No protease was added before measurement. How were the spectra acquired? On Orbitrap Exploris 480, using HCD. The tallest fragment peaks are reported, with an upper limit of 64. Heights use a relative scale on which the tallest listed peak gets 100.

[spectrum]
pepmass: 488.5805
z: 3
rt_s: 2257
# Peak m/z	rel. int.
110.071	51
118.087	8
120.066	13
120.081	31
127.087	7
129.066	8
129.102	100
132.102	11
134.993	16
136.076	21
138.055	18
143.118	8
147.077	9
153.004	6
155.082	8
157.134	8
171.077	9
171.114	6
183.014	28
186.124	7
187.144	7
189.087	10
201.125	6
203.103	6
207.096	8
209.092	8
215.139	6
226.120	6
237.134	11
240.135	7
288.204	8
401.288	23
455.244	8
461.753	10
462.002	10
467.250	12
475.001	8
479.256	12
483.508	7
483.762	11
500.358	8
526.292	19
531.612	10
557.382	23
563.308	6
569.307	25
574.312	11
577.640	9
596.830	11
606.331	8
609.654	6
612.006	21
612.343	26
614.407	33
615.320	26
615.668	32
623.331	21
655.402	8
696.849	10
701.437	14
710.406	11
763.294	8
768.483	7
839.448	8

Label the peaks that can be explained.
| m/z | ion |
|---|---|
| 132.102 | y1 |
| 155.082 | b2-CH4SO |
| 288.204 | y2 |
| 401.288 | y3 |
| 467.250 | prec-CH4SO^3+ |
| 500.358 | y4 |
| 557.382 | y5 |
| 614.407 | y6 |
| 623.331 | y12^2+ |
| 696.849 | y13^2+ |
| 701.437 | y7 |

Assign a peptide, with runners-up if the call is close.
AM(+15.99)ERDGSSGGVIRL
Estimated confidence: 99%

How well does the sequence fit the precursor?
The calculated value is m/z 488.5806, and the resulting error is -0.1 ppm.

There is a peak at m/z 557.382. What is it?
Ion: y5. m/z: 557.382. Corresponds to the last 5 residues (GVIRL), charge 1+.

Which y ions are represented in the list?
y1, y2, y3, y4, y5, y6, y7, y12 and y13.